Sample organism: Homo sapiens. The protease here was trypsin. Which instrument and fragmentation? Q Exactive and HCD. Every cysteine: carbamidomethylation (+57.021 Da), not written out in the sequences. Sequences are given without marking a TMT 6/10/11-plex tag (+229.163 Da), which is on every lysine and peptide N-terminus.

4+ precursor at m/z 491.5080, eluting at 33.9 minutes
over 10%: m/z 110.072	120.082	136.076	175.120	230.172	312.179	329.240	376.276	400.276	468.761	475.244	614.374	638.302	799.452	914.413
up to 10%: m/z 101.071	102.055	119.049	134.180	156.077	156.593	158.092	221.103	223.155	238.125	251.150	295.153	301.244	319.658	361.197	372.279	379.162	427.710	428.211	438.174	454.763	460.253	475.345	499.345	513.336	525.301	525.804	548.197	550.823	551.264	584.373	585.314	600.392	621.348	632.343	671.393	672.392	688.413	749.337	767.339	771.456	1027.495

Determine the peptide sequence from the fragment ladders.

The precursor sits at m/z 491.5080 with charge 4+, so the neutral mass is 1962.003 Da.

y-ion series, C-terminus onward, starting at 19.018 (water plus a proton):
y1 175.120: +156.102 = R
y2 312.179: +137.059 = H
y3 475.244: +163.065 = Y
y4 638.302: +163.058 = Y
y5 767.339: +129.037 = E
y6 914.413: +147.074 = F
y7 1027.495: +113.082 = L/I
Delta mass, final y ion to intact peptide (MH+): 935.52 = a gap of unknown composition

b ions read from the N-terminal end; the starting point is a proton (1.007):
b1 329.240: +328.233 = V with the terminal +229.16
b2 400.276: +71.036 = A
b3 499.345: +99.069 = V
b4 614.374: +115.029 = D
b5 671.393: +57.019 = G
b6 799.452: +128.059 = Q

The complement of y 1027.495 lies 137.07 from b 799.452: H

Peptide matched to the spectrum: VAVDGQHLFEYYHR, computed mass 1961.995 Da. The steps do not tell L from I, so the letters chosen there are not shown by the ladders.

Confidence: 0.99
Peak annotations: imm(Q) = 101.071; imm(E) = 102.055; imm(H) = 110.072; imm(F) = 120.082; imm(Y) = 136.076; y2^2+ = 156.593; y1-17 = 158.092; y1 = 175.120; int HL-28 = 223.155; cleaved tag = 230.172; y3^2+ = 238.125; int HL = 251.150; y2-17 = 295.153; a1 = 301.244; y2 = 312.179; y4^2+ = 319.658; b1 = 329.240; a2 = 372.279; b2 = 400.276; int DGQH = 438.174; b7-17^2+ = 460.253; b7^2+ = 468.761; y3 = 475.244; b3 = 499.345; b8^2+ = 525.301; b8^2+ M+1 = 525.804; b4 = 614.374; y4 = 638.302; b5 = 671.393; y5-18 = 749.337; y5 = 767.339; a6 = 771.456; b6 = 799.452; y6 = 914.413; y7 = 1027.495